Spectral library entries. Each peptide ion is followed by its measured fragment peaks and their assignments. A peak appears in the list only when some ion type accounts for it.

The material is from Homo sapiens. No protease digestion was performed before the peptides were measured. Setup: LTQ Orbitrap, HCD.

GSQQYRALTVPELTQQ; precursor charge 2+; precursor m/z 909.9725
130.049 43 y1-NH3
147.075 81 y1
227.101 110 int(PE)
230.112 129 int(TQ)
257.123 163 y2-H2O
258.107 143 y2-NH3
275.133 98 y2
340.184 116 int(PEL)
376.181 126 y3
441.232 68 int(PELT)
569.290 107 int(PELTQ)
697.348 51 y6-H2O
698.335 72 y6-NH3
715.359 461 y6
720.338 44 b6
814.432 65 y7
904.462 102 b8
1005.504 120 b9
1076.579 432 a10
1086.563 36 b10-H2O
1087.570 43 b10-H2O 13C
1104.573 999 b10
1330.669 252 b12
1415.758 70 a13
1443.746 161 b13
1516.804 63 a14
1544.795 129 b14
Estimated probability: 99%